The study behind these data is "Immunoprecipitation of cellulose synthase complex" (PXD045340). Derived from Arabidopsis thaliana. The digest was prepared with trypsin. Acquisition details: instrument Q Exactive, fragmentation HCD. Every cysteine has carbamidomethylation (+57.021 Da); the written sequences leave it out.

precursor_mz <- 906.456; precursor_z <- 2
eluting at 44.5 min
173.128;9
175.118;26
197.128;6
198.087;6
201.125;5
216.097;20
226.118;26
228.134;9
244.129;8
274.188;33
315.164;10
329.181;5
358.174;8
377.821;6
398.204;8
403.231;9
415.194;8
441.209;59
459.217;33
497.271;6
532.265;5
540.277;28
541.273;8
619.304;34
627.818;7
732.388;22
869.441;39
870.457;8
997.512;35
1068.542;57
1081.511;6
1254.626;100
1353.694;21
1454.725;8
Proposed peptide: [Carbamyl]-SLNTVWAQHLSEEVR
How sure: highly likely
PTMs: carbamylation on the N-terminus
Monoisotopic mass: 1810.8962 Da
Matched intensity: 92%
Cleavages seen: 13 of 14
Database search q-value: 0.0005
Residues whose order the peaks leave open: S1-L2
Labelled peaks:
173.128,TV-CO internal
175.118,y1
198.087,NT-H2O internal
201.125,TV internal
216.097,NT internal
226.118,b2-H2O
228.134,LN internal
244.129,b2
274.188,y2
315.164,NTV internal
329.181,LNT internal
358.174,b3
403.231,y3
441.209,b4-H2O
459.217,b4
532.265,y4
540.277,b5-H2O
619.304,y5
627.818,y10 2+
732.388,y6
869.441,y7
997.512,y8
1068.542,y9
1254.626,y10
1353.694,y11
1454.725,y12